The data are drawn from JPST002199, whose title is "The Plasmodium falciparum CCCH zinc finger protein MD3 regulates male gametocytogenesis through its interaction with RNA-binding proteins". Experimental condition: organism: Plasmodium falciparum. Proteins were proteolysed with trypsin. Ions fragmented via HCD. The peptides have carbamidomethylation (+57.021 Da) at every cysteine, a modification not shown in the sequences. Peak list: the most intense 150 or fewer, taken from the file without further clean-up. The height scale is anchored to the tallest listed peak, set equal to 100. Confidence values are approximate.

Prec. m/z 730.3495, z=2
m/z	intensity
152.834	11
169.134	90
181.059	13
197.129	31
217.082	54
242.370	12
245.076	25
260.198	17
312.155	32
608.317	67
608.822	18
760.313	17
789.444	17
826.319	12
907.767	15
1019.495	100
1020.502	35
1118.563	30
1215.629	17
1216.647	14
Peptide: DEPVDDNTSNILK
Estimated confidence: 90%
PTMs: none | Elemental formula: C60H98N16O26 | Calculated monoisotopic mass: 1458.6838 Da | Explained intensity: 85% | Bonds covered: 5 of 12 | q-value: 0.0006 | Precursor neutral mass: 1458.684 Da | Order not shown by the fragments: D1-E2, N7-I11, L12-K13
Annotated peaks:
260.198: y2
789.444: y7
1019.495: y9
1118.563: y10
1215.629: y11
608.317: y11 2+
245.076: b2
217.082: a2
169.134: int PV-CO
197.129: int PV
312.155: int PVD
608.822: y11 2+ 13C
1020.502: y9 13C